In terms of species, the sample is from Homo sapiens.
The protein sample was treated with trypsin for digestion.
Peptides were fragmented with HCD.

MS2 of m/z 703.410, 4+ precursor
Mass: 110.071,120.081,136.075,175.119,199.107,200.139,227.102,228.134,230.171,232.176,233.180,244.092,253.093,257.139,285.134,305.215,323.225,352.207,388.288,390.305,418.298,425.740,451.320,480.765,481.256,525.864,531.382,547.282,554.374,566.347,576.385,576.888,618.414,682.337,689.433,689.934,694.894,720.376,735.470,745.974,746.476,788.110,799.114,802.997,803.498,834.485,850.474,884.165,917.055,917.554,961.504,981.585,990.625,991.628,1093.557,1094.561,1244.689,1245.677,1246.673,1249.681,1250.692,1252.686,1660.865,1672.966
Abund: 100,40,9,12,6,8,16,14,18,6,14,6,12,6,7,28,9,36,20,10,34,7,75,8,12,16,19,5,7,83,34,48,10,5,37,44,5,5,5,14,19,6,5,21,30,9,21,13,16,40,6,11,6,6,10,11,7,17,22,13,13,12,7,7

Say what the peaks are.
110.071 immonium H, 566.347 y2, 451.320 y1, 576.888 b5++ M+1, 689.934 b7++ M+1, 120.081 immonium F, 689.433 b7++, 352.207 y3++, 576.385 b5++, 418.298 b1, 803.498 b9++ M+1, 305.215 whole tag, 802.997 b9++, 850.474 y4, 746.476 b8++ M+1, 531.382 b2, 525.864 b4++, 227.102 internal PE, 917.055 b11++, 228.134 internal LN, 745.974 b8++, 481.256 y5-NH3++, 253.093 internal HD, 1094.561 y6 M+1, 618.414 b3, 1093.557 y6, 390.305 a1, 480.765 y5-H2O++, 200.139 internal LN-CO, 285.134 internal FH, 425.740 y4++, 961.504 y5-NH3, 199.107 internal TP, 257.139 internal FH-CO, 244.092 internal DQ, 547.282 y6++, 682.337 internal PELNLD

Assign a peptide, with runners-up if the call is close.
[+304.2071]-LLSK[+304.2071]TPELNLDQFHDK[+304.2071], probability 0.99

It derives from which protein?
Calnexin (CANX, P27824), residues 167 to 182.

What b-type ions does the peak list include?
b1, b2, b3, b4, b5, b7, b8, b9 and b11.

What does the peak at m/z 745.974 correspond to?
The signal at m/z 745.974 is annotated b8++: the first 8 residues (LLSKTPEL), charge 2+.